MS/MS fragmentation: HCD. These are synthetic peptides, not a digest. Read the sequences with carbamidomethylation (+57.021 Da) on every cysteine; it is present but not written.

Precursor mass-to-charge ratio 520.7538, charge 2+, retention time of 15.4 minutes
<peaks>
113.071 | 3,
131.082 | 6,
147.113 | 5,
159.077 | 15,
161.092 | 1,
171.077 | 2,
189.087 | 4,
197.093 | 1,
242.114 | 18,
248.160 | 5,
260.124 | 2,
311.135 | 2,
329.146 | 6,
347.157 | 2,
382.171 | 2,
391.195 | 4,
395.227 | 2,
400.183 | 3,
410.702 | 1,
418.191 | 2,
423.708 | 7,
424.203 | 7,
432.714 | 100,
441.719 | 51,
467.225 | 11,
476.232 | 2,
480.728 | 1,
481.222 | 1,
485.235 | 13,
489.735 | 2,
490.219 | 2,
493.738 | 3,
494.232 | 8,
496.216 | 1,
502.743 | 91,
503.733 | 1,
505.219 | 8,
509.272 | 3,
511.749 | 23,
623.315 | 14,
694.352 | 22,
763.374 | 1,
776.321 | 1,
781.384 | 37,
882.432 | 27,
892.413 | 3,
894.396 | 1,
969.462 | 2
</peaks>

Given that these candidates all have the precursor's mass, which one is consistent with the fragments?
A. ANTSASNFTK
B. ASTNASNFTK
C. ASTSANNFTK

C = ASTSANNFTK. b and y ions that find a matching peak: 7 for A, 13 for B and 17 for C.

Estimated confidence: 0.99
Labelled peaks:
| m/z | ion |
|---|---|
| 131.082 | a(2) |
| 147.113 | y(1) |
| 159.077 | b(2) |
| 161.092 | ST-28 internal |
| 171.077 | ST-18 internal |
| 189.087 | ST internal |
| 242.114 | b(3)-18 |
| 248.160 | y(2) |
| 260.124 | b(3) |
| 329.146 | b(4)-18 |
| 347.157 | b(4) |
| 391.195 | y(7)^2+ |
| 395.227 | y(3) |
| 400.183 | b(5)-18 |
| 418.191 | b(5) |
| 432.714 | y(8)-18^2+ |
| 441.719 | y(8)^2+ |
| 476.232 | y(9)-18^2+ |
| 485.235 | y(9)^2+ |
| 509.272 | y(4) |
| 511.749 | p-18^2+ |
| 623.315 | y(5) |
| 694.352 | y(6) |
| 763.374 | y(7)-18 |
| 776.321 | b(8)-17 |
| 781.384 | y(7) |
| 882.432 | y(8) |
| 894.396 | b(9) |
| 969.462 | y(9) |